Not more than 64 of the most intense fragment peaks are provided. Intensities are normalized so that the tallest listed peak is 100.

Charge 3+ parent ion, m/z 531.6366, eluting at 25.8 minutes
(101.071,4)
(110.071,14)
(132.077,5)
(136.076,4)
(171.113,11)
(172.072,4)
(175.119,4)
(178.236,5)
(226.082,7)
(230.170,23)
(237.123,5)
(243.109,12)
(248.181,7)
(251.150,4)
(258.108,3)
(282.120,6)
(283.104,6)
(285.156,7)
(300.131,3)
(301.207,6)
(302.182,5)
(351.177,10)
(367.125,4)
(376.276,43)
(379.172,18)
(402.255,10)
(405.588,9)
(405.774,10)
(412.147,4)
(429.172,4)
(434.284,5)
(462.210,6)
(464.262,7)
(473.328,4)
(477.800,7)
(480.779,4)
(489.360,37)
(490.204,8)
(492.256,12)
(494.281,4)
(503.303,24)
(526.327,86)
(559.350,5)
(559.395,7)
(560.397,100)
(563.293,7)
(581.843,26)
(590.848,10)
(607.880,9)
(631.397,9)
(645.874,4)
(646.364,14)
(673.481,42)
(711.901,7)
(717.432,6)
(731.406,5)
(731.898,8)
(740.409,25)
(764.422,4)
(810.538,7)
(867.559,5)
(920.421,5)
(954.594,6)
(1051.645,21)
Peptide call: LGNQEPSGHIALK(tmt) (confident, 99%)
PTMs: a TMT 6/10/11-plex tag on K13 | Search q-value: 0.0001 | From protein: Serpin domain-containing protein (SERPINF2, A0ABI8AJH7) | Location: 60-72 | Precursor neutral mass: 1591.888 Da | Order taken from the database: none
Explained peaks:
(101.071,4) [immonium Q]
(110.071,14) [immonium H]
(132.077,5) [none]
(136.076,4) [none]
(171.113,11) [b2+]
(172.072,4) [internal GN]
(175.119,4) [none]
(178.236,5) [none]
(226.082,7) [none]
(230.170,23) [tag ion]
(237.123,5) [none]
(243.109,12) [internal NQ]
(248.181,7) [none]
(251.150,4) [internal HI]
(258.108,3) [internal QE]
(282.120,6) [internal SGH]
(283.104,6) [none]
(285.156,7) [b3+]
(300.131,3) [internal GNQ]
(301.207,6) [none]
(302.182,5) [none]
(351.177,10) [none]
(367.125,4) [none]
(376.276,43) [y1+]
(379.172,18) [internal PSGH]
(402.255,10) [none]
(405.588,9) [none]
(405.774,10) [y5++]
(412.147,4) [none]
(429.172,4) [internal GNQE]
(434.284,5) [y6++]
(462.210,6) [none]
(464.262,7) [none]
(473.328,4) [none]
(477.800,7) [y7++]
(480.779,4) [none]
(489.360,37) [y2+]
(490.204,8) [none]
(492.256,12) [internal PSGHI]
(494.281,4) [none]
(503.303,24) [none]
(526.327,86) [y8++]
(559.350,5) [none]
(559.395,7) [none]
(560.397,100) [y3+]
(563.293,7) [internal PSGHIA]
(581.843,26) [y9-H2O++]
(590.848,10) [y9++]
(607.880,9) [none]
(631.397,9) [none]
(645.874,4) [y10-H2O++]
(646.364,14) [y10-NH3++]
(673.481,42) [y4+]
(711.901,7) [y11++]
(717.432,6) [none]
(731.406,5) [y12-H2O++]
(731.898,8) [y12-NH3++]
(740.409,25) [y12++]
(764.422,4) [none]
(810.538,7) [y5+]
(867.559,5) [y6+]
(920.421,5) [b9+]
(954.594,6) [y7+]
(1051.645,21) [y8+]

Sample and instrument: Species: Felis catus. Tissue bead-beaten in RIPA, spiked with beta-lactoglobulin, reduced, alkylated, acetone precipitated, trypsin/Lys-C digested, TMT 6-plex labelled, pooled, RP and SCX cleaned; nanoLC-MS/MS on Orbitrap Fusion Lumos, three injections per TMT set. Sample conditions: material: kidney medulla. The digest was prepared with trypsin. These spectra were measured on Orbitrap Fusion Lumos.